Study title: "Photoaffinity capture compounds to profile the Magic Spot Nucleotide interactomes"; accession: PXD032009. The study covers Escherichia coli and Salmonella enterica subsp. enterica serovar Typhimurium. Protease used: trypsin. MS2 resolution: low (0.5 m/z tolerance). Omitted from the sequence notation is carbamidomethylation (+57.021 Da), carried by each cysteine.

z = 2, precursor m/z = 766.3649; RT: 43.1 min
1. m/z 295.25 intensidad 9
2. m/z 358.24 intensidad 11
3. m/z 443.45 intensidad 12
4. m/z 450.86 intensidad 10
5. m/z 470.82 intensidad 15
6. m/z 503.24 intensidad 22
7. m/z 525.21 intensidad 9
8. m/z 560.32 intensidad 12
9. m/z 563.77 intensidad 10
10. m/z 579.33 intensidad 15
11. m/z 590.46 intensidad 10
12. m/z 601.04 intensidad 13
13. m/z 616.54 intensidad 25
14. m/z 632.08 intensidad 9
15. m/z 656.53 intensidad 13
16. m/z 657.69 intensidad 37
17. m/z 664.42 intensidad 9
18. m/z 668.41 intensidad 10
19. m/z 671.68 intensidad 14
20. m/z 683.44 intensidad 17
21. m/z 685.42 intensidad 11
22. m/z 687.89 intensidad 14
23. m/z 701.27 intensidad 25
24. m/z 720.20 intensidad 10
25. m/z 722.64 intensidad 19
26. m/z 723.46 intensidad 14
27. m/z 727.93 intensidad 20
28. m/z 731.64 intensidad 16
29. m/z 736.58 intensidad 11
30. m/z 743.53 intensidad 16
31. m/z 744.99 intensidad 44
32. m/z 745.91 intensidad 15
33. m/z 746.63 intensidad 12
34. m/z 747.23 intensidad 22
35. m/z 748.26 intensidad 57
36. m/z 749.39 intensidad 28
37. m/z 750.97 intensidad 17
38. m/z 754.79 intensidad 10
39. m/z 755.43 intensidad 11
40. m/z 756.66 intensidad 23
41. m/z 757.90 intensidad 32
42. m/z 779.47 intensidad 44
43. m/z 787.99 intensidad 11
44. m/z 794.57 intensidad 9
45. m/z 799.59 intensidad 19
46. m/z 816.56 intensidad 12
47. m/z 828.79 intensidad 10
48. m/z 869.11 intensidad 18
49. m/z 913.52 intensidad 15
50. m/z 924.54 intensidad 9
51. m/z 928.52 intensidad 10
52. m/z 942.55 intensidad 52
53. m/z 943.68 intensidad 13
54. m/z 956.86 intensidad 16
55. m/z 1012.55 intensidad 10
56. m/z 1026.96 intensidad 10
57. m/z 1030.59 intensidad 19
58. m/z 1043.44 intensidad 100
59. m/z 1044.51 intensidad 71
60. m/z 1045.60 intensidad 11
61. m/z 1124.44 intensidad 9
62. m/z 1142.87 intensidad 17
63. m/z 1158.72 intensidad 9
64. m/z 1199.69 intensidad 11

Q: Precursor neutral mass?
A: First m/z − 1.00728, then × 2: 1530.715 Da.

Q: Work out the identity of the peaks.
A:
503.24	y4
616.54	y5
779.47	y6
942.55	y7
1043.44	y8
1199.69	y10
657.69	y12^2
590.46	b7
1158.72	b11
924.54	y7-H2O
943.68	y7 iso1
1044.51	y8 iso1

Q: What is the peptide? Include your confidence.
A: MSGGGVTYYLEQAR (99%)

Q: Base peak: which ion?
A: Identity of m/z 1043.44: y8 - the last 8 residues (TYYLEQAR), charge 1+.

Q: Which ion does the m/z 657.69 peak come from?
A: m/z 657.69 is due to y12^2, that is, the last 12 residues (GGGVTYYLEQAR), charge 2+.